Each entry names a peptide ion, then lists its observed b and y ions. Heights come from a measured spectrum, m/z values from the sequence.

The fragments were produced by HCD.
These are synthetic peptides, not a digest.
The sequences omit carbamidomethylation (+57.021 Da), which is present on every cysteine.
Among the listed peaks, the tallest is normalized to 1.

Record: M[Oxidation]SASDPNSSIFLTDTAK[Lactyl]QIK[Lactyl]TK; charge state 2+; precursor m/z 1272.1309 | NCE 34
147.113 (0.157) (y1)
235.075 (0.847) (b2)
248.160 (0.296) (y2)
306.112 (0.514) (b3)
393.144 (0.158) (b4)
448.277 (0.922) (y3)
508.171 (0.543) (b5)
561.361 (0.581) (y4)
689.419 (0.509) (y5)
889.535 (0.504) (y6)
960.572 (0.399) (y7)
1061.620 (0.265) (y8)
1176.647 (0.347) (y9)
1277.695 (1.000) (y10)
1390.779 (0.514) (y11)
1537.847 (0.583) (y12)
1737.963 (0.222) (y14)

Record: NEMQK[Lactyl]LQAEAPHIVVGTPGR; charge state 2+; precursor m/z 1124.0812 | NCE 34
175.119 (0.250) (y1)
232.140 (0.035) (y2)
244.093 (0.475) (b2)
329.193 (0.331) (y3)
375.133 (0.349) (b3)
430.241 (0.063) (y4)
487.262 (0.556) (y5)
503.192 (0.193) (b4)
586.331 (0.351) (y6)
685.399 (0.486) (y7)
703.308 (0.305) (b5)
772.931 (0.026) (y15 2+)
798.483 (0.170) (y8)
816.392 (0.130) (b6)
935.542 (0.064) (y9)
944.451 (0.044) (b7)
1032.595 (1.000) (y10)
1103.632 (0.593) (y11)
1144.530 (0.046) (b9)
1232.675 (0.427) (y12)
1303.712 (0.653) (y13)
1431.770 (0.598) (y14)
1449.679 (0.069) (b12)
1544.854 (0.529) (y15)
1562.763 (0.064) (b13)
1744.970 (0.150) (y16)

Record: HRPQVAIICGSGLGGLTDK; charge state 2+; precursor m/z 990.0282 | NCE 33
147.113 (0.323) (y1)
262.140 (0.447) (y2)
294.167 (1.000) (b2)
363.187 (0.714) (y3)
476.271 (0.135) (y4)
519.279 (0.068) (b4)
533.293 (0.317) (y5)
566.806 (0.067) (b10 2+)
590.314 (0.599) (y6)
610.322 (0.099) (b11 2+)
618.347 (0.192) (b5)
638.833 (0.375) (b12 2+)
689.384 (0.231) (b6)
695.375 (0.154) (b13 2+)
703.398 (0.106) (y7)
723.885 (0.271) (b14 2+)
752.396 (0.499) (b15 2+)
760.420 (0.264) (y8)
802.468 (0.688) (b7)
808.938 (0.177) (b16 2+)
847.452 (0.107) (y9)
859.462 (0.123) (b17 2+)
904.473 (0.262) (y10)
915.552 (0.655) (b8)
916.975 (0.367) (b18 2+)
921.499 (0.113) (y18 2+)
1064.504 (0.394) (y11)
1075.583 (0.101) (b9)
1132.604 (0.183) (b10)
1177.588 (0.314) (y12)
1219.636 (0.168) (b11)
1276.658 (0.294) (b12)
1290.672 (0.119) (y13)
1361.709 (0.543) (y14)
1389.742 (0.339) (b13)
1446.763 (0.259) (b14)
1460.778 (0.080) (y15)
1503.785 (0.259) (b15)
1588.836 (0.282) (y16)
1616.869 (0.166) (b16)
1685.889 (0.534) (y17)
1832.944 (0.055) (b18)

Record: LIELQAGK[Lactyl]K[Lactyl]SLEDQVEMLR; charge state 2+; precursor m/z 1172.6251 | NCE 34
175.119 (1.000) (y1)
227.175 (0.599) (b2)
288.203 (0.137) (y2)
356.218 (0.503) (b3)
419.243 (0.270) (y3)
775.413 (0.413) (y6)
1019.483 (0.195) (y8)
1219.599 (0.514) (y10)
1419.715 (0.209) (y11)
1676.852 (0.230) (y13)

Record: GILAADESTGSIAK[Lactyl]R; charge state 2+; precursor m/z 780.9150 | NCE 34
171.113 (0.388) (b2)
175.119 (0.252) (y1)
284.197 (0.677) (b3)
355.234 (0.183) (b4)
375.235 (0.086) (y2)
426.271 (0.041) (b5)
446.272 (0.229) (y3)
541.298 (0.022) (b6)
559.356 (0.090) (y4)
646.388 (0.159) (y5)
703.410 (0.482) (y6)
804.457 (0.458) (y7)
891.489 (0.791) (y8)
1020.532 (0.615) (y9)
1135.559 (0.952) (y10)
1206.596 (1.000) (y11)
1277.633 (0.708) (y12)
1390.717 (0.117) (y13)

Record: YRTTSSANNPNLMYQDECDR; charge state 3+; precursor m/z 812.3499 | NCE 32
175.119 (0.426) (y1)
211.113 (0.033) (b3 2+)
290.146 (0.064) (y2)
320.172 (0.095) (b2)
421.219 (0.017) (b3)
450.177 (0.100) (y3)
498.231 (0.240) (b9 2+)
522.267 (0.052) (b4)
546.757 (0.081) (b10 2+)
558.708 (0.026) (y8 2+)
579.219 (0.305) (y4)
603.779 (0.091) (b11 2+)
609.299 (0.119) (b5)
660.321 (0.280) (b12 2+)
672.271 (0.007) (y10 2+)
694.246 (0.435) (y5)
720.798 (0.227) (y11 2+)
767.368 (0.059) (b7)
822.305 (0.596) (y6)
871.402 (0.016) (b15 2+)
881.411 (0.250) (b8)
928.915 (0.026) (b16 2+)
985.368 (1.000) (y7)
993.437 (0.006) (b17 2+)
995.454 (0.538) (b9)
1116.408 (0.505) (y8)
1206.550 (0.081) (b11)
1229.493 (0.214) (y9)
1319.634 (0.075) (b12)
1343.536 (0.092) (y10)
1440.588 (0.086) (y11)
1450.674 (0.018) (b13)

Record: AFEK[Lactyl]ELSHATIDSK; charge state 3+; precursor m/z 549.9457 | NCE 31
147.113 (0.362) (y1)
219.113 (0.432) (b2)
234.145 (1.000) (y2)
348.155 (0.018) (b3)
349.172 (0.107) (y3)
429.719 (0.020) (y8 2+)
462.256 (0.112) (y4)
486.261 (0.152) (y9 2+)
507.748 (0.028) (b8 2+)
543.267 (0.023) (b9 2+)
548.271 (0.023) (b4)
550.783 (0.376) (y10 2+)
563.304 (0.058) (y5)
634.341 (0.211) (y6)
650.841 (0.245) (y11 2+)
677.314 (0.014) (b5)
707.846 (0.004) (b12 2+)
715.362 (0.351) (y12 2+)
771.400 (0.119) (y7)
788.896 (0.067) (y13 2+)
790.398 (0.013) (b6)
858.432 (0.167) (y8)
971.516 (0.055) (y9)
1014.489 (0.016) (b8)
1100.558 (0.097) (y10)
1299.658 (0.029) (b11)
1300.674 (0.033) (y11)
1429.717 (0.017) (y12)

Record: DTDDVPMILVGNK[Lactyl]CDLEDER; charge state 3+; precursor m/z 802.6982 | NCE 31
175.119 (0.425) (y1)
217.082 (0.553) (b2)
304.162 (0.901) (y2)
332.109 (0.285) (b3)
419.188 (0.301) (y3)
447.136 (1.000) (b4)
546.204 (0.431) (b5)
548.231 (0.236) (y4)
568.748 (0.009) (y8 2+)
625.770 (0.029) (y9 2+)
643.257 (0.053) (b6)
654.280 (0.030) (y10 2+)
661.315 (0.395) (y5)
703.814 (0.013) (y11 2+)
774.297 (0.094) (b7)
776.342 (0.420) (y6)
815.876 (0.020) (b14 2+)
887.382 (0.176) (b8)
1000.466 (0.098) (b9)
1037.993 (0.015) (y17 2+)
1099.534 (0.025) (b10)
1156.555 (0.012) (b11)
1270.598 (0.007) (b12)
1307.553 (0.176) (y10)
1630.745 (0.008) (b14)

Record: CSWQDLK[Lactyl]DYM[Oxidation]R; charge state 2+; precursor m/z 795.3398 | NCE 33
175.119 (1.000) (y1)
322.154 (0.142) (y2)
485.218 (0.453) (y3)
600.245 (0.582) (y4)
790.319 (0.064) (b6)
800.361 (0.543) (y5)
913.445 (0.538) (y6)
1028.472 (0.879) (y7)
1156.530 (0.471) (y8)
1342.610 (0.196) (y9)
1429.642 (0.089) (y10)